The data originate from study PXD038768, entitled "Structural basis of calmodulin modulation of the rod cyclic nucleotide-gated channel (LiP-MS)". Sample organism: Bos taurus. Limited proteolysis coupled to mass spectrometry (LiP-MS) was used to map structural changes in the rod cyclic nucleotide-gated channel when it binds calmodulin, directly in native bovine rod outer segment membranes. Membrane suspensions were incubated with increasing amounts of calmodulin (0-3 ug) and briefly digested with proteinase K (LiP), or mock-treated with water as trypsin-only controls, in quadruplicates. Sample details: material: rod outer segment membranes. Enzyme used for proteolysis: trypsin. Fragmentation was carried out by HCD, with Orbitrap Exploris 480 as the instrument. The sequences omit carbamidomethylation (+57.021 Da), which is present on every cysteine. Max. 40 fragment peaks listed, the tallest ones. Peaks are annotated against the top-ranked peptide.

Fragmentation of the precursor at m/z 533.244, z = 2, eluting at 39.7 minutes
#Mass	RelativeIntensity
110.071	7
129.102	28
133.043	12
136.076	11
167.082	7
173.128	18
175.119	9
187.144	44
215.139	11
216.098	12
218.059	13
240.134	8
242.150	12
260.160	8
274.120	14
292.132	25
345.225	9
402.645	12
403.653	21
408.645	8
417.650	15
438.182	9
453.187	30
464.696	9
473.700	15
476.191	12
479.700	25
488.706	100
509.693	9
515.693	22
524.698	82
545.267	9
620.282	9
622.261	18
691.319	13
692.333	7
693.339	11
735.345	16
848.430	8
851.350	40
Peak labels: 175.119: y1 +R | 622.261: y5 | 735.345: y6 +I | 848.430: y7 +L | 218.059: b2 +GC | 133.043: imm(C(cam))
Plausible peptides:
#1 GCLITEGCR	highly likely, 90%
Formula: C41H72N14O15S2
Theoretical neutral mass: 1064.4743 Da
Explained intensity: 10%
Bond coverage: 4 of 8
Source protein: Succinate dehydrogenase [ubiquinone] flavoprotein subunit, mitochondrial (SDHA, P31039)
Protein's organism: Bos taurus
Peptide ends: one end was not made by the enzyme